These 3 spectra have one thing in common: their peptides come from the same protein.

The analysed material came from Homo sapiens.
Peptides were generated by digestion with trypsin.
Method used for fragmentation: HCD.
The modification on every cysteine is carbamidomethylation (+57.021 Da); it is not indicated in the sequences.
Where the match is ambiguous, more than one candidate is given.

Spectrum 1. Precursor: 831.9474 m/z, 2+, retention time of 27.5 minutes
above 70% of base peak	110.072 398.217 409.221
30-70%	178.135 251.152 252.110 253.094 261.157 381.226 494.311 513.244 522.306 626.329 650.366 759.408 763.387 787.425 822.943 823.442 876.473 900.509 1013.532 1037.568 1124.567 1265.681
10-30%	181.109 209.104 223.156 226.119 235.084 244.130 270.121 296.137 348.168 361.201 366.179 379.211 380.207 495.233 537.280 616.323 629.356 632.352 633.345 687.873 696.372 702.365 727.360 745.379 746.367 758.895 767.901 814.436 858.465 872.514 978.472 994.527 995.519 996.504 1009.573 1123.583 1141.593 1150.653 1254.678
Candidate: ISAHLQHLHLDHNK 0.99
Assignments: 261.157 = y2, 398.217 = y3, 513.244 = y4, 626.329 = y5, 763.387 = y6, 876.473 = y7, 1013.532 = y8, 1141.593 = y9, 1254.678 = y10, 696.372 = y11 2+, 409.221 = b4, 522.306 = b5, 650.366 = b6, 787.425 = b7, 900.509 = b8, 1037.568 = b9, 1150.653 = b10, 1265.681 = b11, 633.345 = b11 2+, 758.895 = b13 2+, 244.130 = y2-NH3, 380.207 = y3-H2O, 495.233 = y4-H2O, 745.379 = y6-H2O, 746.367 = y6-NH3, 858.465 = y7-H2O, 995.519 = y8-H2O, 996.504 = y8-NH3, 1123.583 = y9-H2O, 1124.567 = y9-NH3, 632.352 = b6-H2O, 381.226 = a4, 494.311 = a5, 872.514 = a8, 1009.573 = a9, 822.943 = parent-H2O 2+, 823.442 = parent-NH3 2+, 181.109 = internal AH-CO, 209.104 = internal AH, 223.156 = internal HL-CO, 251.152 = internal HL, 252.110 = internal HN, 253.094 = internal DH, 296.137 = internal SAH, 366.179 = internal HLD, 379.211 = internal HLQ, 110.072 = imm H

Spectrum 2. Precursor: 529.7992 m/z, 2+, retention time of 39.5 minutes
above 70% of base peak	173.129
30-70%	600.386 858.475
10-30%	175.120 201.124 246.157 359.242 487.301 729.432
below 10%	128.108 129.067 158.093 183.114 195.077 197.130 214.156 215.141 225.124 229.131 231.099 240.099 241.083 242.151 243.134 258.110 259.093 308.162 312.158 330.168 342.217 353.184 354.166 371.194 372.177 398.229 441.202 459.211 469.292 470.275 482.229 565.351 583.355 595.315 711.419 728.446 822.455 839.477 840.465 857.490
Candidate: SLEQ[+0.9840]LQLAR 0.99
Assignments: 175.120 = y1, 246.157 = y2, 359.242 = y3, 487.301 = y4, 600.386 = y5, 729.432 = y6, 858.475 = y7, 201.124 = b2, 330.168 = b3, 459.211 = b4, 158.093 = y1-NH3, 229.131 = y2-NH3, 342.217 = y3-NH3, 469.292 = y4-H2O, 470.275 = y4-NH3, 583.355 = y5-NH3, 840.465 = y7-H2O, 183.114 = b2-H2O, 312.158 = b3-H2O, 441.202 = b4-H2O, 173.129 = a2, 214.156 = internal LQ-CO, 215.141 = internal LE-CO, 225.124 = internal LE-H2O, 231.099 = internal EQ[+0.9840]-CO, 241.083 = internal EQ[+0.9840]-H2O, 242.151 = internal LQ, 243.134 = internal LE, 259.093 = internal EQ[+0.9840], 354.166 = internal LEQ[+0.9840]-H2O, 371.194 = internal Q[+0.9840]LQ, 372.177 = internal LEQ[+0.9840]

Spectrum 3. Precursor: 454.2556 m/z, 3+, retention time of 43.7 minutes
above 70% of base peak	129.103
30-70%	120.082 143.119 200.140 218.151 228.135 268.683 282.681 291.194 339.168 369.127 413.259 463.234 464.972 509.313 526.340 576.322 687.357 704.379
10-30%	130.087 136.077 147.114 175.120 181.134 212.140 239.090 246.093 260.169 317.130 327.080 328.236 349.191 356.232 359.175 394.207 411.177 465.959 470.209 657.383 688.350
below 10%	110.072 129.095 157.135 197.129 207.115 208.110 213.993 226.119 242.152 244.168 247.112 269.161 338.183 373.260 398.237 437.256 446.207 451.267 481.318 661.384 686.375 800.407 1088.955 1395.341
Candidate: GLKNLMQLNMAK 0.99
Assignments: 147.114 = y1, 218.151 = y2, 349.191 = y3, 463.234 = y4, 576.322 = y5, 704.379 = y6, 413.259 = b4, 526.340 = b5, 657.383 = b6, 129.103 = y1-H2O, 130.087 = y1-NH3, 200.140 = y2-H2O, 446.207 = y4-NH3, 687.357 = y6-NH3, 509.313 = b5-NH3, 143.119 = a2, 317.130 = internal NMA, 356.232 = internal LKN, 359.175 = internal NLM

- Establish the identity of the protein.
  Keratocan (KERA, O60938).

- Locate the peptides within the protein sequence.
  SLEQLQLAR (143-151), GLKNLMQLNMAK (190-201), ISAHLQHLHLDHNK (280-293).

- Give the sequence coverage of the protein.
  Coverage 10% (35/352 residues).